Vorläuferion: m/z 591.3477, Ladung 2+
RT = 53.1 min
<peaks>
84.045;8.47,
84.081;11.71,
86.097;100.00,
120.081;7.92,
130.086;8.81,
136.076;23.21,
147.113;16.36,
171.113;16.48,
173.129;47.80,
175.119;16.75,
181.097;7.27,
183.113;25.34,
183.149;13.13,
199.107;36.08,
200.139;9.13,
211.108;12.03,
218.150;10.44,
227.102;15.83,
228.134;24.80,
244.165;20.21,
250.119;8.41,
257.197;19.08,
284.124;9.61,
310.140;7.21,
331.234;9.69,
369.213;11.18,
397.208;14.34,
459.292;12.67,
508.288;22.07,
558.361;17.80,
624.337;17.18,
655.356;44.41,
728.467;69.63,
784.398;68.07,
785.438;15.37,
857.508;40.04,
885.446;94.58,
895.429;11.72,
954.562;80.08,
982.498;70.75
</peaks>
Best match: LNPEGLVQLAK
How sure: confident
Mods: none; Molecular formula: C53H92N14O16; Theoretical neutral mass: 1180.6816 Da; Precursor error: -0.6 ppm; Matched intensity: 44%; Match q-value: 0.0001; Protein match: V-type proton ATPase subunit (A0A3Q0KI67); Taxon: Schistosoma mansoni
Assignments: 84.05 (Imm-E-H2O), 84.08 (Imm-K-NH3), 86.10 (Imm-L/I), 130.09 (y1-NH3), 147.11 (y1), 200.14 (a2), 211.11 (b2-NH3), 218.15 (y2), 228.13 (b2), 284.12 (int. PEG), 331.23 (y3), 397.21 (int. PEGL), 459.29 (y4), 558.36 (y5), 624.34 (b6), 728.47 (y7), 857.51 (y8), 954.56 (y9)

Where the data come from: Source organism: Schistosoma mansoni. The sample: material: esophageal fragment; time: adult, 45 days after mouse infection. Proteins were cut into peptides with trypsin.